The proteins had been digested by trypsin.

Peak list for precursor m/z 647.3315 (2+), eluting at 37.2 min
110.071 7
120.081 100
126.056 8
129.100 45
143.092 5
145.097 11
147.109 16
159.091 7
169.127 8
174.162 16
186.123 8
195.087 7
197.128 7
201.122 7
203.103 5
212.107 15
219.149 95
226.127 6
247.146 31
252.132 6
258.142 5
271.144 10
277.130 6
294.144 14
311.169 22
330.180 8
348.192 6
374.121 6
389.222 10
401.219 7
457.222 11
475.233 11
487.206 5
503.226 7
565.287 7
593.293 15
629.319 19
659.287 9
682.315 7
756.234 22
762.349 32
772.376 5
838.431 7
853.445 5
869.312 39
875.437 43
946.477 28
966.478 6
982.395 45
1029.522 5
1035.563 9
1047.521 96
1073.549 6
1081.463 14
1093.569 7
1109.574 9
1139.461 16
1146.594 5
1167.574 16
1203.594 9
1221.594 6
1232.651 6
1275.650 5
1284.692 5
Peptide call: FVTALDEELEK
Certainty: 0.99
Other candidates: none in contention
Formula: C58H92N12O21
Share of listed intensity explained: 48%
Bonds covered: 5 of 10
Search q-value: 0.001
Measured neutral mass: 1292.648 Da
Peak assignments:
120.081	imm. F
201.122	VT internal
219.149	a2
247.146	b2
258.142	y2-H2O
330.180	b3-H2O
348.192	b3
374.121	DEE internal
401.219	b4-H2O
487.206	LDEE internal
565.287	y10-NH3++
629.319	b6-H2O
762.349	y6
875.437	y7
946.477	y8
1029.522	y9-H2O
1047.521	y9
1146.594	y10